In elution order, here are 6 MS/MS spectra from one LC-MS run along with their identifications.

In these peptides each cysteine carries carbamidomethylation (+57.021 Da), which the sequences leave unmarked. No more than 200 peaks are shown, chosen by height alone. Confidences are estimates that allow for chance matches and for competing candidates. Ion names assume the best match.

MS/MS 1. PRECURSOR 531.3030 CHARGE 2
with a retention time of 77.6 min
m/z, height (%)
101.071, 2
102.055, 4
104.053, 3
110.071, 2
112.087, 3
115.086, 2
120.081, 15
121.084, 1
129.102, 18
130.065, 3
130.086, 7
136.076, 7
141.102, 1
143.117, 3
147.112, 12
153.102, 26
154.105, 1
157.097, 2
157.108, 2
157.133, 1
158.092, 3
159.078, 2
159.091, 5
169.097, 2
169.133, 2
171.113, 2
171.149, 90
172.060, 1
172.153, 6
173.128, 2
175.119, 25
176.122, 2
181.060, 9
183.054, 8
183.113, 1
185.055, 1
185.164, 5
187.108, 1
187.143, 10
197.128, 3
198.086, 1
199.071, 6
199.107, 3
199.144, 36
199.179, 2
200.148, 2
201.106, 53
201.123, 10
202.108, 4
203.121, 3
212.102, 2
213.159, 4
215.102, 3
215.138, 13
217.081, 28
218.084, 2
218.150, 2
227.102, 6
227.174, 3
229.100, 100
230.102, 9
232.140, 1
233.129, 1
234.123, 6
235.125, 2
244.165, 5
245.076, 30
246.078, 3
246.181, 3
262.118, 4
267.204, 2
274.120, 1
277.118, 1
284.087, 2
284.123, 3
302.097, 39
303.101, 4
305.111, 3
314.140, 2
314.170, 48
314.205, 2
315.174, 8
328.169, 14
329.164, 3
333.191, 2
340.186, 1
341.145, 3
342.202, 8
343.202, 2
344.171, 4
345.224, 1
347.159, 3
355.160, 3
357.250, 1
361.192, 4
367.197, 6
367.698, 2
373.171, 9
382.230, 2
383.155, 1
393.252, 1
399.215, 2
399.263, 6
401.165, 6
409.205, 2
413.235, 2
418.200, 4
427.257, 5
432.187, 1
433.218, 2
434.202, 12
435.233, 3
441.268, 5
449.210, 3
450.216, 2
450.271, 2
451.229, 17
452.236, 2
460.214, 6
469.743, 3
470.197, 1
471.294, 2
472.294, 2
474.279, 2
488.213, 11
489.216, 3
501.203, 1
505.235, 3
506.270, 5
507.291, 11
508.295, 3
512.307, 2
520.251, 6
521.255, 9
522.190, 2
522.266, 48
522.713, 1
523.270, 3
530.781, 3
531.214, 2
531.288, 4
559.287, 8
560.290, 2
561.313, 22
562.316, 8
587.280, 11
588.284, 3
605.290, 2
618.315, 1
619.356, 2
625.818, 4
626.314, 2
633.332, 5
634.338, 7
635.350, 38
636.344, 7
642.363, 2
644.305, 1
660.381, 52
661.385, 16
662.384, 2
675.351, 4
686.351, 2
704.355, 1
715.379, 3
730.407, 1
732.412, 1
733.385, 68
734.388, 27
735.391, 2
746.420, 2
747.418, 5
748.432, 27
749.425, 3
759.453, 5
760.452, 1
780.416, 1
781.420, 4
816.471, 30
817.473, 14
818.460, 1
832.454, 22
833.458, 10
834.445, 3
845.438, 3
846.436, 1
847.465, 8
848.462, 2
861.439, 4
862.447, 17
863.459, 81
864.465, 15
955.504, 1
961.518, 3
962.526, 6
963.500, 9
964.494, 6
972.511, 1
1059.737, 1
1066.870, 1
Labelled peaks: 171.15 a(2), 863.46 y(7), 314.17 b(3), 635.35 y(5), 199.14 b(2), 748.43 y(6), 175.12 y(1), 864.47 y(7) isotope, 120.08 immonium F, 315.17 b(3) isotope, 962.53 y(8), 172.15 a(2) isotope, 427.26 b(4), 158.09 y(1)-NH3, 112.09 immonium R-NH3, 176.12 y(1) isotope, 200.15 b(2) isotope, 157.11 y(1)-H2O, 121.08 immonium F isotope
Top candidate: VVDLVVDFR
Match probability: 0.95
Elemental formula: C49H80N12O14
Bond coverage: 5 of 8
Source protein: Uncharacterized protein (AXG93_2121s1150, A0A176WDJ5)
Protein positions: 18-26

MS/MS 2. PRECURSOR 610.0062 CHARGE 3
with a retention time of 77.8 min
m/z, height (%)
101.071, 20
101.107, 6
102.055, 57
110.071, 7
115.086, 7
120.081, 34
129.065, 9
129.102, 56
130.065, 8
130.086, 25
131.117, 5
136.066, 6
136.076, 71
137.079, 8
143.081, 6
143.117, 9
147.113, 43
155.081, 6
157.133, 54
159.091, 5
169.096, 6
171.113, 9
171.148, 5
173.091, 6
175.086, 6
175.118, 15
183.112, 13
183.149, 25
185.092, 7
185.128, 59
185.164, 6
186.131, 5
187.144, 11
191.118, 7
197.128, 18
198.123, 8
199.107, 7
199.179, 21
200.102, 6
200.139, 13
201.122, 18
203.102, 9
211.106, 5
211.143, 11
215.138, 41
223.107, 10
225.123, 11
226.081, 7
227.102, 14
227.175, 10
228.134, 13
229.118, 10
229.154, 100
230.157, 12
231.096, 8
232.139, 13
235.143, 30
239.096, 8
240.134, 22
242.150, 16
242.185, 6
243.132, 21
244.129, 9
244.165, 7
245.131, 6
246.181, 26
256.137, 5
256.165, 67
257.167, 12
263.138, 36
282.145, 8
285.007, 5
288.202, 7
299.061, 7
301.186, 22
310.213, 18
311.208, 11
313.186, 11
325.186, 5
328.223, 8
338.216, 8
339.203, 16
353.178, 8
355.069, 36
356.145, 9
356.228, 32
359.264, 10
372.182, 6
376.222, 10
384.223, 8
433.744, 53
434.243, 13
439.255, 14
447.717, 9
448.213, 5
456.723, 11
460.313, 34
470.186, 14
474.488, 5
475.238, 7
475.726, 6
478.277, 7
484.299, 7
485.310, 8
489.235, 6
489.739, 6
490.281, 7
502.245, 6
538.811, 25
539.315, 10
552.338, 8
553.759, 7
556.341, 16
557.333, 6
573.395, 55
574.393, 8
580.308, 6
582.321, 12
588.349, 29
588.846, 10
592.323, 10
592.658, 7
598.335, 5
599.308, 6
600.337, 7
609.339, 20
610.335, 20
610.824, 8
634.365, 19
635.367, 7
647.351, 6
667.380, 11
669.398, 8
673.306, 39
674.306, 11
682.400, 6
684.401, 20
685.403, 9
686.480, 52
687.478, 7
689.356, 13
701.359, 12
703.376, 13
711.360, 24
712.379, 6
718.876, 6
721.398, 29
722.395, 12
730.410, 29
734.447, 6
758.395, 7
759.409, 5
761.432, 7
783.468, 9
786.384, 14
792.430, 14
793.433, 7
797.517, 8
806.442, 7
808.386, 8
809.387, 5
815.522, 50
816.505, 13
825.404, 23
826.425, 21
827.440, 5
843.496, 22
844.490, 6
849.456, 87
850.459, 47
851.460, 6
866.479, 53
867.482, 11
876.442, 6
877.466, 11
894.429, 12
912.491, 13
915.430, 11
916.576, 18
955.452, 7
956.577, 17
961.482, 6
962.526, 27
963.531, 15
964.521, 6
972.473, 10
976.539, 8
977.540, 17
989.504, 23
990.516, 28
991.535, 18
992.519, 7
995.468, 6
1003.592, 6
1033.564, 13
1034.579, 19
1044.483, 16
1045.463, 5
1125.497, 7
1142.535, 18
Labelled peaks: 229.15 y(2)-NH3, 102.06 immonium E, 129.10 y(1)-H2O, 573.40 y(5), 686.48 y(6), 815.52 y(7), 147.11 y(1), 460.31 y(4), 356.23 b(3), 246.18 y(2), 130.09 y(1)-NH3, 711.36 b(6), 825.40 b(7), 916.58 y(8), 310.21 int. ILT-H2O, 1142.54 b(10), 339.20 b(3)-NH3, 470.19 int. NPEE, 894.43 b(8)-H2O, 582.32 b(5), 230.16 y(2)-NH3 isotope, 456.72 b(8)^2, 359.26 y(3), 356.15 int. PEE, 447.72 b(8)-H2O^2, 338.22 b(3)-H2O, 328.22 int. ILT, 808.39 b(7)-NH3, 797.52 y(7)-H2O, 574.39 y(5) isotope, 1125.50 b(10)-NH3, 687.48 y(6) isotope, 1003.59 y(9), 242.19 b(2), 101.11 a(1), 995.47 b(9)-H2O, 325.19 int. LNP, 809.39 b(7)-NH3 isotope
Top candidate: KLNPEENSTEILTLVK
Match probability: 0.99
Elemental formula: C80H138N20O28
Bond coverage: 13 of 15

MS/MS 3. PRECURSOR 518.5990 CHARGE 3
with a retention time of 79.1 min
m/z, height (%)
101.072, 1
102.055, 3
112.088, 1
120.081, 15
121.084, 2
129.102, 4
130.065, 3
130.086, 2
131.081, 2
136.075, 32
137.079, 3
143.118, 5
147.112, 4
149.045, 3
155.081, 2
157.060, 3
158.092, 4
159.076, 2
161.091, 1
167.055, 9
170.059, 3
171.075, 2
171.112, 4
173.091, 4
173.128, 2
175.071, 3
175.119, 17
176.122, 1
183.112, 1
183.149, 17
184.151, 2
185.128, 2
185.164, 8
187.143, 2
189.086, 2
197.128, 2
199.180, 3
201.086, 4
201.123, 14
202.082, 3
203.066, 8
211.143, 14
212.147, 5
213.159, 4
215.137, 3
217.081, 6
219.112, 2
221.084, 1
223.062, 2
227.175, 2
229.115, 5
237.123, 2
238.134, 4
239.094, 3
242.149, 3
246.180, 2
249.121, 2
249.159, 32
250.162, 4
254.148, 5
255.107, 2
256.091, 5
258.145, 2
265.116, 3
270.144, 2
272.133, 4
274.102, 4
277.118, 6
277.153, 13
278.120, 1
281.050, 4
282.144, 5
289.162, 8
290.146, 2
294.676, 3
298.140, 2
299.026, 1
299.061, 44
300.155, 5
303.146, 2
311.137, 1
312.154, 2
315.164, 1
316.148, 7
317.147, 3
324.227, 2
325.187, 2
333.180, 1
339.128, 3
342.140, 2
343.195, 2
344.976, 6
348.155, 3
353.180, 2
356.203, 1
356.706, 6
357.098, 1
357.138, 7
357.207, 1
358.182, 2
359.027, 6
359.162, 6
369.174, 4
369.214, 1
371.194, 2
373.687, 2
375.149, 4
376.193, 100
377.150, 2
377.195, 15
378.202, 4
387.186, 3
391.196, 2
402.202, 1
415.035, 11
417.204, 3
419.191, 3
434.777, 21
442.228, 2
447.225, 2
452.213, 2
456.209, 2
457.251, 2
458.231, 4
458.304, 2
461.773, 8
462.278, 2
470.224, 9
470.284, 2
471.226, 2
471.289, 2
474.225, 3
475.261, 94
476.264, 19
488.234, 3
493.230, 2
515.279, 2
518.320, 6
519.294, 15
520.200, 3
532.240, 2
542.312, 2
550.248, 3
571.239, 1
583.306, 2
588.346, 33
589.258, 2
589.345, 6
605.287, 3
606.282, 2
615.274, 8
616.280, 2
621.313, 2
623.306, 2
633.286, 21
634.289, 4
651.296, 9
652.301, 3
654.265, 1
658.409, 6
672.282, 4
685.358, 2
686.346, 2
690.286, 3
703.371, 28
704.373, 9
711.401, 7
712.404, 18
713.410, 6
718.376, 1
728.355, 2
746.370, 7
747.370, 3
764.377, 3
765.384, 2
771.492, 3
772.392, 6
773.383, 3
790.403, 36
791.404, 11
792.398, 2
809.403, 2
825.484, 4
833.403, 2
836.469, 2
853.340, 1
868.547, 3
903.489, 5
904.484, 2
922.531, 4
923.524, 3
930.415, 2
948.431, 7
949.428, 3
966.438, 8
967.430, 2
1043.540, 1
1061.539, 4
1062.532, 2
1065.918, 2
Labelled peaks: 376.19 y(3), 475.26 y(4), 790.40 y(7), 588.35 y(5), 249.16 a(2), 136.08 immonium Y, 703.37 y(6), 633.29 b(6)-H2O, 476.26 y(4) isotope, 175.12 y(1), 377.20 y(3) isotope, 201.12 int. LS, 277.15 b(2), 791.40 y(7) isotope, 704.37 y(6) isotope, 651.30 b(6), 185.16 int. LV-CO, 289.16 y(2), 203.07 int. SD, 966.44 b(9), 316.15 int. LSD, 746.37 b(7)-H2O, 948.43 b(9)-H2O, 589.35 y(5) isotope, 359.16 y(3)-NH3, 217.08 int. TD, 772.39 y(7)-H2O, 903.49 y(8), 229.12 int. DL, 256.09 int. TDG-H2O, 158.09 y(1)-NH3, 378.20 y(3) 2nd isotope, 272.13 y(2)-NH3, 458.23 y(4)-NH3, 250.16 a(2) isotope, 274.10 int. TDG, 634.29 b(6)-H2O isotope, 238.13 y(4)^2, 375.15 int. TDGT, 213.16 int. LV, 550.25 b(5), 652.30 b(6) isotope, 773.38 y(7)-NH3, 747.37 b(7)-H2O isotope, 265.12 int. YT, 137.08 immonium Y isotope, 202.08 int. SN, 175.07 int. SD-CO, 294.68 y(5)^2, 215.14 int. TL, 764.38 b(7), 387.19 int. DGTL, 949.43 b(9)-H2O isotope, 623.31 a(6), 686.35 y(6)-NH3, 197.13 int. TL-H2O, 904.48 y(8) isotope, 457.25 y(4)-H2O, 131.08 int. GT-CO, 493.23 b(4), 173.13 int. LS-CO, 187.14 int. TL-CO, 298.14 int. LSD-H2O, 189.09 int. TD-CO, 532.24 b(5)-H2O, 159.08 int. GT, 765.38 b(7) isotope, 685.36 y(6)-H2O, 358.18 y(3)-H2O, 237.12 int. YT-CO, 833.40 b(8)-H2O, 183.11 int. LS-H2O, 1043.54 y(10)-H2O, 176.12 y(1) isotope, 112.09 immonium R-NH3
Top candidate: LYTDGTLSDLVSNR
Match probability: 0.99
Elemental formula: C66H108N18O25
Bond coverage: 11 of 13
Source protein: Xylose isomerase (AXG93_4697s1180, A0A176VQA8)
Protein positions: 432-445

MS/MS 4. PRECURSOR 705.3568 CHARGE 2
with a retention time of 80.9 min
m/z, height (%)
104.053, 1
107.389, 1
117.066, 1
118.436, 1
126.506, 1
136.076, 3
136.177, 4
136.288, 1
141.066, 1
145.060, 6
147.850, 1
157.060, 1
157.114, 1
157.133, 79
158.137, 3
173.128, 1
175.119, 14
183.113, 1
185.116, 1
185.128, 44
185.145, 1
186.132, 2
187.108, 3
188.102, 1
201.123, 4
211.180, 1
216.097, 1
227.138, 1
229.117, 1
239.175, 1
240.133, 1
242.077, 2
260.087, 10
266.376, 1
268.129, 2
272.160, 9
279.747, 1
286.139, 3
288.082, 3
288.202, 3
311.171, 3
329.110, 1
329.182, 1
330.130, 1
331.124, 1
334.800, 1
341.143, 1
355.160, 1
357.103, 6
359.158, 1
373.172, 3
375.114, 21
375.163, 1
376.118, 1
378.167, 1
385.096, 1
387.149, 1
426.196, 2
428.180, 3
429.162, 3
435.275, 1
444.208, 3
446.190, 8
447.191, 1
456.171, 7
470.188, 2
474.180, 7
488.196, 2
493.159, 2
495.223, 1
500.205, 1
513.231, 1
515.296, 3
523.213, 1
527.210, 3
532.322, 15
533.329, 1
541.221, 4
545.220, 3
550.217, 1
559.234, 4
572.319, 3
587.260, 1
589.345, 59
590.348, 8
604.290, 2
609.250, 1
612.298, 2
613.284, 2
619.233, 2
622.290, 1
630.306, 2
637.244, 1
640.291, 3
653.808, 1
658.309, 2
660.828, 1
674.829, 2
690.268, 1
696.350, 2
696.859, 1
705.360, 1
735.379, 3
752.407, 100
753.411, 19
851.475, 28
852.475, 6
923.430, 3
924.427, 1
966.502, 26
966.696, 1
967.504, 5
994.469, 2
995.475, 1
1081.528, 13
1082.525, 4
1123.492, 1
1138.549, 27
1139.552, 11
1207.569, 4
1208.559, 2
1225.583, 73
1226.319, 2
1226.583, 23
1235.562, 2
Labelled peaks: 752.41 y(6), 157.13 a(2), 1225.58 y(11), 589.35 y(5), 185.13 b(2), 851.48 y(7), 1138.55 y(10), 966.50 y(8), 1226.58 y(11) isotope, 375.11 int. SGDD, 753.41 y(6) isotope, 532.32 y(4), 175.12 y(1), 1081.53 y(9), 1139.55 y(10) isotope, 260.09 int. SGD, 272.16 b(3), 590.35 y(5) isotope, 852.48 y(7) isotope, 145.06 int. SG, 967.50 y(8) isotope, 1082.53 y(9) isotope, 541.22 b(6)-H2O, 1207.57 y(11)-H2O, 559.23 b(6), 201.12 int. LS, 572.32 y(5)-NH3, 640.29 b(7)-H2O, 373.17 int. LSGD, 288.20 y(2), 444.21 b(5), 288.08 int. GDD, 158.14 a(2) isotope, 136.08 immonium Y, 735.38 y(6)-NH3, 515.30 y(4)-NH3, 311.17 b(4)-H2O, 696.35 precursor-H2O^2, 426.20 b(5)-H2O, 658.31 b(7), 186.13 b(2) isotope, 604.29 y(11)-H2O^2, 630.31 a(7), 242.08 int. SGD-H2O, 387.15 int. GDDV, 533.33 y(4) isotope, 378.17 int. DVY, 376.12 int. SGDD isotope, 330.13 int. DDV, 117.07 int. SG-CO, 173.13 int. LS-CO, 696.86 precursor-H2O^2 isotope, 329.18 b(4), 435.28 y(3), 660.83 y(12)-H2O^2, 183.11 int. LS-H2O
Top candidate: ALSGDDVYGPFLR
Match probability: 0.99
Elemental formula: C64H96N16O20
Bond coverage: 11 of 12
Source protein: V-type proton ATPase subunit H (AXG93_4201s1610, A0A176WBA2)
Protein positions: 100-112

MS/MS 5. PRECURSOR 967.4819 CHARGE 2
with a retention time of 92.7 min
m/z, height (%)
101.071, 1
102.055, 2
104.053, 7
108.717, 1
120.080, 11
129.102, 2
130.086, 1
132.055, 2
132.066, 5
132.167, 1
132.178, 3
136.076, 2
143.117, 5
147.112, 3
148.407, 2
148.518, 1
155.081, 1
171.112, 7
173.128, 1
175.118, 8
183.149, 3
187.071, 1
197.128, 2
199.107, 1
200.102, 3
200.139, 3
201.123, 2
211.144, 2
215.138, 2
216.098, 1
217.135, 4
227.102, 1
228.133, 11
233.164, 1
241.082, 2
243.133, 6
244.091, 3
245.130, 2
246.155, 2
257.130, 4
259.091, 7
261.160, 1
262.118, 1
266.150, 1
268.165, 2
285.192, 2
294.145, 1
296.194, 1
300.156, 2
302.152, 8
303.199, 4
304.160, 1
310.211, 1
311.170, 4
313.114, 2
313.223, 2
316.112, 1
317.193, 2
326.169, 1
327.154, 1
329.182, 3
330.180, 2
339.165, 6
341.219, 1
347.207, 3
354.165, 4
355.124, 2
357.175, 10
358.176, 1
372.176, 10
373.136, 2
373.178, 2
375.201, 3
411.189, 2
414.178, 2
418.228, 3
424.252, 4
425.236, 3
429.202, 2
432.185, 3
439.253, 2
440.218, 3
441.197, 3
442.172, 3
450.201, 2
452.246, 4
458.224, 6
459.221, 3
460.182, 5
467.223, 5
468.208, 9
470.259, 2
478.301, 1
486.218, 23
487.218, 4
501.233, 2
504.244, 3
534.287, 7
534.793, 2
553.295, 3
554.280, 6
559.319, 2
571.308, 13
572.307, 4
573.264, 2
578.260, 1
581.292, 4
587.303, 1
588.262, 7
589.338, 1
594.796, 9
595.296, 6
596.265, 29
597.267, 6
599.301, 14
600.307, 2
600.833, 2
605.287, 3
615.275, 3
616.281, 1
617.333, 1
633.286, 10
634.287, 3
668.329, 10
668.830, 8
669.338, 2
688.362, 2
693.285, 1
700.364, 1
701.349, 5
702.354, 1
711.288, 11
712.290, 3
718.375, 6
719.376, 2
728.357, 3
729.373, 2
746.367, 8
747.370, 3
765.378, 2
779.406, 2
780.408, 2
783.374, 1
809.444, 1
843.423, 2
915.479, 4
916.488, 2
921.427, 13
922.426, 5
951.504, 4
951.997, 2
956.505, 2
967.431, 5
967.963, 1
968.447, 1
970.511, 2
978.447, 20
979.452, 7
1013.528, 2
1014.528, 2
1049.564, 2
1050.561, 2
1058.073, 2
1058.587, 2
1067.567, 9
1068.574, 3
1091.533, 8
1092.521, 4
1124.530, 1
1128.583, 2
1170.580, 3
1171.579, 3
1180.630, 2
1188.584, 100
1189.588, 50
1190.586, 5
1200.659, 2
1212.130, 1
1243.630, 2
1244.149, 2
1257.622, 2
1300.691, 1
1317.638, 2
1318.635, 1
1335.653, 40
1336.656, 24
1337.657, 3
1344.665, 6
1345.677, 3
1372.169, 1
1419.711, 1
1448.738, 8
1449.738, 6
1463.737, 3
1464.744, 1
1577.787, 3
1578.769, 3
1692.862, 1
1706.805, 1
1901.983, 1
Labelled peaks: 596.27 y(4), 486.22 b(5), 599.30 b(6), 571.31 a(6), 120.08 immonium F, 228.13 b(3), 372.18 int. IEE, 357.18 b(4), 468.21 b(5)-H2O, 746.37 b(7), 1448.74 b(14)-H2O, 175.12 y(1), 597.27 y(4) isotope, 458.22 a(5), 718.38 a(7), 339.17 b(4)-H2O, 1449.74 b(14)-H2O isotope, 467.22 y(3), 581.29 b(6)-H2O, 354.17 int. IEE-H2O, 487.22 b(5) isotope, 572.31 a(6) isotope, 329.18 a(4), 747.37 b(7) isotope, 200.14 a(3), 1170.58 y(10)-NH3, 728.36 b(7)-H2O, 1171.58 y(10)-NH3 isotope, 600.31 b(6) isotope, 719.38 a(7) isotope, 843.42 b(8), 956.51 b(9), 1013.53 b(10), 373.18 int. IEE isotope, 450.20 y(3)-NH3, 136.08 immonium Y, 102.06 immonium E, 300.16 int. GIE, 1317.64 y(11)-NH3, 1014.53 b(10) isotope, 268.17 int. PLG, 304.16 y(2), 1318.64 y(11)-NH3 isotope, 478.30 int. PLGPL, 578.26 y(4)-H2O, 693.29 y(5)-NH3, 358.18 b(4) isotope
Top candidate: GGIEEIFPLGPLNEYER as its M+1 isotope
Match probability: 0.90
Elemental formula: C88H133N21O28
Bond coverage: 12 of 16

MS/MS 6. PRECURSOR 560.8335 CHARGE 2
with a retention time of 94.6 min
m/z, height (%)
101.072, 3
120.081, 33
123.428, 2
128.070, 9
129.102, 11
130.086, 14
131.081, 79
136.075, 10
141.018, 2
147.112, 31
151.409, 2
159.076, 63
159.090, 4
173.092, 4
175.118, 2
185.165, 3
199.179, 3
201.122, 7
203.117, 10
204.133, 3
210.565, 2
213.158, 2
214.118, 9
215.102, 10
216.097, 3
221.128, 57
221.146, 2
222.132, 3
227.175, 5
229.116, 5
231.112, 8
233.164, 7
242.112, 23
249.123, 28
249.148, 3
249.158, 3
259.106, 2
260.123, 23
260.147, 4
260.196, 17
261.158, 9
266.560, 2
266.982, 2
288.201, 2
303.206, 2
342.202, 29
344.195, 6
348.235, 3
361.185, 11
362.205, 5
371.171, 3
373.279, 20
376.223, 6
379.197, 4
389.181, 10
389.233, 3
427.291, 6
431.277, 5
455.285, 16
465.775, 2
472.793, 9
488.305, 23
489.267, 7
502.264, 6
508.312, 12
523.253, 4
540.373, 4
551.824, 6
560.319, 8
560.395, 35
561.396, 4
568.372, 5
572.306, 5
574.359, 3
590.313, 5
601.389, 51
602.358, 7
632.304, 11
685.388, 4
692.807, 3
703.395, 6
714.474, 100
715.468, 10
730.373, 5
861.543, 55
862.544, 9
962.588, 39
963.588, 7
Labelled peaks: 714.47 y(6), 131.08 a(2), 159.08 b(2), 221.13 int. TF-CO, 861.54 y(7), 601.39 y(5), 962.59 y(8), 120.08 immonium F, 147.11 y(1), 342.20 int. LLD, 249.12 int. TF, 242.11 b(3)-H2O, 488.31 y(4), 260.12 b(3), 373.28 y(3), 260.20 y(2), 455.29 int. LLDL, 130.09 y(1)-NH3, 508.31 y(9)-H2O^2, 129.10 y(1)-H2O, 389.18 b(4)-H2O, 472.79 y(8)-H2O^2, 261.16 int. FL, 862.54 y(7) isotope, 231.11 int. TF-H2O, 233.16 int. FL-CO, 963.59 y(8) isotope, 489.27 int. FLLD, 201.12 int. LD-CO, 502.26 b(5)-H2O, 551.82 precursor-H2O^2, 344.20 int. TFL-H2O, 730.37 b(7)-H2O, 362.21 int. TFL, 227.18 int. LL, 229.12 int. LD, 431.28 y(7)^2, 173.09 int. AT, 199.18 int. LL-CO, 222.13 int. TF-CO isotope
Top candidate: SATFLLDLLK
Match probability: 0.99
Elemental formula: C53H89N11O15
Bond coverage: 8 of 9
Source protein: Uncharacterized protein (AXG93_2018s1220, A0A176WFA4)
Protein positions: 88-97

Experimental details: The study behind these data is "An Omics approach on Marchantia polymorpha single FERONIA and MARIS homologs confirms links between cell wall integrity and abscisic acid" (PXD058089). The sample material stems from Marchantia polymorpha. The sample: run type: fraction series; material: thallus with rhizoids; pooled conditions: Tak-1, Tak-2, Mpfer-1, Mpmri-1; extract: strong cation exchange fractionation; fraction: SCX fraction 7. Digestion enzyme: trypsin. Fragmentation: HCD; instrument: Q Exactive Plus.